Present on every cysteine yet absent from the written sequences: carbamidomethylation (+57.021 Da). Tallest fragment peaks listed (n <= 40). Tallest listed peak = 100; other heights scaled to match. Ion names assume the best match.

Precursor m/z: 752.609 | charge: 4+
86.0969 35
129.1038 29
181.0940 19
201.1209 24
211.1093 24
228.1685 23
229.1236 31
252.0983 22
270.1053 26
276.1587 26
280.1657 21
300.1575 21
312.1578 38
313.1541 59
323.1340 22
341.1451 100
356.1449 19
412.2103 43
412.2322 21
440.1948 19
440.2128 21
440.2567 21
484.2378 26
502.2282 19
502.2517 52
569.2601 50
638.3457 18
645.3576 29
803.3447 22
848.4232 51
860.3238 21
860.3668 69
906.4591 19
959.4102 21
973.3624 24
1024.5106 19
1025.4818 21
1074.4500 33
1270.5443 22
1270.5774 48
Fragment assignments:
ion	m/z
y2	276.1587
y4	502.2517
y7	803.3447
y8	860.3668
y10	1074.4500
y12	1270.5774
y16²⁺	848.4232
b3	270.1053
b4	341.1451
b5	440.2128
b6	569.2601
y1-H2O	129.1038
y4-H2O	484.2378
b3-H2O	252.0983
b4-H2O	323.1340
internal-VK	228.1685
internal-AVE	300.1575
internal-PVD	312.1578
internal-EPE	356.1449
Imm-L/I	86.0969
Putative peptide: [-17.0265]-QGTAVEVEAESLDPTVKPVDVGGDEPEEK [90%]
Intensity explained: 60%; Cleavages seen: 11 of 28; Source protein: Nuclear autoantigenic sperm protein (NASP, P49321); Location: 289-317; Precursor neutral mass: 3006.407 Da; Order not shown by the fragments: Q1-T3, V7-D13, P14-K17, P18-V19, D20-V21, G23-E25, P26-E27, E28-K29

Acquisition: Species sampled: Homo sapiens. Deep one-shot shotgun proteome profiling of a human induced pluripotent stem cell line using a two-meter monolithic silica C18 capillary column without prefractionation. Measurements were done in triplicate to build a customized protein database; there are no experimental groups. Sample conditions: strain: induced pluripotent stem cell line 606A1, passage 46; material: cell lysate. The sample was digested using trypsin. MS used: TripleTOF 5600.